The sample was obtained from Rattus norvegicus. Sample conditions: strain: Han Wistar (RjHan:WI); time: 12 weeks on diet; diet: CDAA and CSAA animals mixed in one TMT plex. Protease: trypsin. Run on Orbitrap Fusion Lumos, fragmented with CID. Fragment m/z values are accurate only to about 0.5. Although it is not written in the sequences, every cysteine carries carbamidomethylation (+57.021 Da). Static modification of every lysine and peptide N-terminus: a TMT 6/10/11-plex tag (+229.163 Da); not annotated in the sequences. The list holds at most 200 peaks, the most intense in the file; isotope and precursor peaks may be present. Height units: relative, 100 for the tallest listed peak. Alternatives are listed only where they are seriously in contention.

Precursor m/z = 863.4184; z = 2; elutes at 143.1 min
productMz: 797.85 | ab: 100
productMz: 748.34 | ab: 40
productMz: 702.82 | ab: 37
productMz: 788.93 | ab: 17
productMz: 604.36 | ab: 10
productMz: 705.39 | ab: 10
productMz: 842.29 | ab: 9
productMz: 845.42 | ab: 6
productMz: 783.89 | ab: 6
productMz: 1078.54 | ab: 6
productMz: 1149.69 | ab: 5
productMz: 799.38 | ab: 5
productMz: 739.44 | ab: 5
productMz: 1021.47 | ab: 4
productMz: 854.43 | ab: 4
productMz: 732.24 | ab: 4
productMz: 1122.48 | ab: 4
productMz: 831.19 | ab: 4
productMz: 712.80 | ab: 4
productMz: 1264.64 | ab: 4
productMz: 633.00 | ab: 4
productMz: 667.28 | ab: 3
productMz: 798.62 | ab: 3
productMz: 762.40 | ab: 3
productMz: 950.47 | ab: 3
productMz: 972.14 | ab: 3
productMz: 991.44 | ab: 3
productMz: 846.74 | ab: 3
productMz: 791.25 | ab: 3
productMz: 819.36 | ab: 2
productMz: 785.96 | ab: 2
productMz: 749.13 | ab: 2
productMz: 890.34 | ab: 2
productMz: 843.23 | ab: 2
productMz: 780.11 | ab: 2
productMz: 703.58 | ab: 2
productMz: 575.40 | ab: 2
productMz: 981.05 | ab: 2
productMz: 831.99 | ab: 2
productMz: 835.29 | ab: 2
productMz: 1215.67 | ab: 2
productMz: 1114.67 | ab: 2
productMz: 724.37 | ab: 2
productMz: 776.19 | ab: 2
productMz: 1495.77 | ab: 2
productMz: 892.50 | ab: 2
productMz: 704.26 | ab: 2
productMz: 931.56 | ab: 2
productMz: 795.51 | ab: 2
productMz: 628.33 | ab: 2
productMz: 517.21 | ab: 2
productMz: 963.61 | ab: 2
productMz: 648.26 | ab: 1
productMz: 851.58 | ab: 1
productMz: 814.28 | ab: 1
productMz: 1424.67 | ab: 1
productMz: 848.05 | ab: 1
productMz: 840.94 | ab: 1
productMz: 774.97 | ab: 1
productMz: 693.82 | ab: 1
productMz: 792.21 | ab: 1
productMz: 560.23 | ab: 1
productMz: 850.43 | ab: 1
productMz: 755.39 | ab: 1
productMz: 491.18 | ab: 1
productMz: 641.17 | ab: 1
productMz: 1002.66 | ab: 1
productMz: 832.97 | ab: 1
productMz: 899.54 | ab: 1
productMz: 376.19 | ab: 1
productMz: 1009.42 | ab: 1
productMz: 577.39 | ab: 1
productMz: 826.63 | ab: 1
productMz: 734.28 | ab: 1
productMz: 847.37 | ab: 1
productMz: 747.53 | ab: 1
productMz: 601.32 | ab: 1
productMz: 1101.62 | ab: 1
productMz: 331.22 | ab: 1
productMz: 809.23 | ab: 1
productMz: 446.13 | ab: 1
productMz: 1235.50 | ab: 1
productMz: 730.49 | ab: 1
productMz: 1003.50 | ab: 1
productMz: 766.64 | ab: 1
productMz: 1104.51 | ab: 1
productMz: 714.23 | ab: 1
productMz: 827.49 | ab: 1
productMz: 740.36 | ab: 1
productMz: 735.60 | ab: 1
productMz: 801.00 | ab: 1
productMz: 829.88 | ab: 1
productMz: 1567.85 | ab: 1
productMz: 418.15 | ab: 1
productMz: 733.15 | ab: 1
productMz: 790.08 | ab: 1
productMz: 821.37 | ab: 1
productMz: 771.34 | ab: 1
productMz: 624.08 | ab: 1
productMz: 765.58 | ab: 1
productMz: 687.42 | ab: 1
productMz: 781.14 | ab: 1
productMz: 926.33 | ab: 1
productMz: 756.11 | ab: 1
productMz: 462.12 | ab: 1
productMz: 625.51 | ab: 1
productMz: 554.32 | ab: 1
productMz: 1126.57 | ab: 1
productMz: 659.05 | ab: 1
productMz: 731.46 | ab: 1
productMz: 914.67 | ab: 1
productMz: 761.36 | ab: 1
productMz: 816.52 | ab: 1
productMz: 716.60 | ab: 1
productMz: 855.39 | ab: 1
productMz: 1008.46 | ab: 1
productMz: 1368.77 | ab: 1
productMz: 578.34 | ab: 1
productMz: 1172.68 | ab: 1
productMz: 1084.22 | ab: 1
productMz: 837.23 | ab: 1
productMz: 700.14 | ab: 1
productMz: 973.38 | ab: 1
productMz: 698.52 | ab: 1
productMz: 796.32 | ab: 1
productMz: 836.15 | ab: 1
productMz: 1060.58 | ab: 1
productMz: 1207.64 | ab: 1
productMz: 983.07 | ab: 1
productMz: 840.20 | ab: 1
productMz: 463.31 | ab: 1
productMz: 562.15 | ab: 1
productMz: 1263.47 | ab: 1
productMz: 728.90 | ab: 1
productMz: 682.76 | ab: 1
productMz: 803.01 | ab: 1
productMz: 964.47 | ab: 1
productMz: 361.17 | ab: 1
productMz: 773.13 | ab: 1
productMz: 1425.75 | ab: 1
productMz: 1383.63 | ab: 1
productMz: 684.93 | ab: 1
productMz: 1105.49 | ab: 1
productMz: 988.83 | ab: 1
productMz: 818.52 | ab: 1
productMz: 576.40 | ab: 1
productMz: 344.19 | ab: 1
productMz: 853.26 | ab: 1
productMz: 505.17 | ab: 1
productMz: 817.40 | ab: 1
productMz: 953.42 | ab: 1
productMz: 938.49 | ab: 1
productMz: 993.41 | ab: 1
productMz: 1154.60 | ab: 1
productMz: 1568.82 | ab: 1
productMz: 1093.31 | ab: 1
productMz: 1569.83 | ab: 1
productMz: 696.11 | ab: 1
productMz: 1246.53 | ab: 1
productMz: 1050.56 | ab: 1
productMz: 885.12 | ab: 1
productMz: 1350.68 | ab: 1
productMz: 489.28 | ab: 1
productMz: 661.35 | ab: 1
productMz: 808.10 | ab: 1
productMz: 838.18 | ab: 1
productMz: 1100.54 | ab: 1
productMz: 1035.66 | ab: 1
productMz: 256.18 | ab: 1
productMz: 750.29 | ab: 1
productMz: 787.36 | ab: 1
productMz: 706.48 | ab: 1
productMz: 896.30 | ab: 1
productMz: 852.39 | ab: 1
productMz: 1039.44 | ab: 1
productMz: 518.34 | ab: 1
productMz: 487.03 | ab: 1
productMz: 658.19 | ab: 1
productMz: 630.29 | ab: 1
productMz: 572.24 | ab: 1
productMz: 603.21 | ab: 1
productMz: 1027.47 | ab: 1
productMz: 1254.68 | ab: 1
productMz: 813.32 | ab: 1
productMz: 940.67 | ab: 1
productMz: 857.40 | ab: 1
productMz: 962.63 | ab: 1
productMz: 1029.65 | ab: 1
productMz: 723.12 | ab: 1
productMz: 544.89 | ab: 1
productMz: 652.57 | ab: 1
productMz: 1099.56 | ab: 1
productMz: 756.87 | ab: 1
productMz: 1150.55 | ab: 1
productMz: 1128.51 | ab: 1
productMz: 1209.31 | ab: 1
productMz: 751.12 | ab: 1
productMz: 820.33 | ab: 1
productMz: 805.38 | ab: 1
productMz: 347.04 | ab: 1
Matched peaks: b3 604.36, b4 705.39, b4 isotope 706.48, b5 762.40, p-H2O++ 854.43, b7 950.47, y10 1021.47, b8 1078.54, y11 1122.48, b9 1149.69, b9 isotope 1150.55, b10 1264.64
Shortlist: {"NM[Oxidation]ITGTSQADCAVL": "90%"}
PTMs: oxidation on M2; Elemental formula: C67[13C]4H121N18[15N]O26S2; Theoretical neutral mass: 1724.8276 Da; Cleavages seen: 7 of 13; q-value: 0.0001; Observed mass: 1724.822 Da; Residues the ladder does not order: N1-I3, T6-S7, C11-L14